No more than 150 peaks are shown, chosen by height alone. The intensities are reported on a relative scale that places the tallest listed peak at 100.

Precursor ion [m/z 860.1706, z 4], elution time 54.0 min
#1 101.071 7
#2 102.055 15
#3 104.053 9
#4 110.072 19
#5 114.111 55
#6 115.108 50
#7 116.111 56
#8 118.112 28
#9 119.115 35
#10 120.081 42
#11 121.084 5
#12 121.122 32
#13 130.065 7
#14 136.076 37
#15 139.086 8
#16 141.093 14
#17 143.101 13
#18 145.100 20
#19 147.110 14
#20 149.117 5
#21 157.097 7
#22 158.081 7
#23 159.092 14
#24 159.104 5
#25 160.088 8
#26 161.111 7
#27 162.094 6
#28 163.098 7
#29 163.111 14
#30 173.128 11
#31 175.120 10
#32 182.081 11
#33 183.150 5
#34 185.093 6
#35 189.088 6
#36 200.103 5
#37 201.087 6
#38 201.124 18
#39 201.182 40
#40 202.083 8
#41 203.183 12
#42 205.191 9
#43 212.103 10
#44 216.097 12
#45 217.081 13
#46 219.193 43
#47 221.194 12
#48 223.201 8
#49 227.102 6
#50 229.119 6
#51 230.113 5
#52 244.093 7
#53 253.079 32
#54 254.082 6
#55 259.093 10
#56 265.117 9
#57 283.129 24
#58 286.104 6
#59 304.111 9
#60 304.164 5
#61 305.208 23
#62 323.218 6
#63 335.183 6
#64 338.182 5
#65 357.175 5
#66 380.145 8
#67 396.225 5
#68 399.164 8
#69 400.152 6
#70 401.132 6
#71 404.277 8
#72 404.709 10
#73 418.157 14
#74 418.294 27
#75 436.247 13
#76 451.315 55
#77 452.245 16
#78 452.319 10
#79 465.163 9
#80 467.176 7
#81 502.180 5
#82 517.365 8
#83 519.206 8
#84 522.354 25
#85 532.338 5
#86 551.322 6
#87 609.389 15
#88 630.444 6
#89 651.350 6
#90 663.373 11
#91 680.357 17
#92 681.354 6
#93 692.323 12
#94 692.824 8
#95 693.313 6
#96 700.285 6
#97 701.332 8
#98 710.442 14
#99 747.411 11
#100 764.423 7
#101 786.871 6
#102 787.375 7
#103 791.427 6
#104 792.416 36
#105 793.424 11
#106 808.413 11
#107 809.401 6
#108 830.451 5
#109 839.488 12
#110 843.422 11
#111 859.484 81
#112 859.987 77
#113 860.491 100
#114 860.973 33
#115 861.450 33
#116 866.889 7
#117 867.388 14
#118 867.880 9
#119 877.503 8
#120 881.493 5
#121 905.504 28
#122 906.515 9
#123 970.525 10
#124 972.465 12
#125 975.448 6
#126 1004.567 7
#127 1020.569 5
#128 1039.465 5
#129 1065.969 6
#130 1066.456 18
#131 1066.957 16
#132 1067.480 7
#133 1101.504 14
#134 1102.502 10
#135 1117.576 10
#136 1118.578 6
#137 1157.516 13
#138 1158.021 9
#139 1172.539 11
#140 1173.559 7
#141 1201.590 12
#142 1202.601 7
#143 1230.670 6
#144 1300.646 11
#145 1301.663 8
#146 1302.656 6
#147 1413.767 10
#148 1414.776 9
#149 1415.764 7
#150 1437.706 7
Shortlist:
#1 [+304.2054]-M[+15.9949]VEYEEAQTYAEENSLLFMETSAK[+304.2054] - 99%
Modifications: an iTRAQ 8-plex tag on the N-terminus, oxidation on M1 and an iTRAQ 8-plex tag on K24 | Calculated monoisotopic mass: 3436.6516 Da | Precursor error: +0.5 ppm | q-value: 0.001 | Order not fixed by the main ion series: Q8-L16
Annotated peaks: 101.071 (imm Q), 102.055 (imm E), 104.053 (imm M), 114.111 (reporter ion), 115.108 (reporter ion), 116.111 (reporter ion), 118.112 (reporter ion), 119.115 (reporter ion), 121.122 (reporter ion), 136.076 (imm Y), 451.315 (y1), 452.245 (b1), 452.319 (y1 M+1), 522.354 (y2), 551.322 (b2), 609.389 (y3), 663.373 (y9-18^2+), 680.357 (b3), 681.354 (b3 M+1), 710.442 (y4), 839.488 (y5), 843.422 (b4), 970.525 (y6), 972.465 (b5), 1101.504 (b6), 1102.502 (b6 M+1), 1117.576 (y7), 1118.578 (y7 M+1), 1172.539 (b7), 1230.670 (y8), 1413.767 (y10-17), 1414.776 (y10-17 M+1)

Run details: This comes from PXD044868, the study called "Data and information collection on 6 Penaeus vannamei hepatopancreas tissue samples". The biological material was derived from Penaeus vannamei. Sample conditions: material: hepatopancreas; treatment: white spot syndrome virus infection; time: 12 h post infection. For digestion, trypsin was used. MS instrument: Q Exactive HF.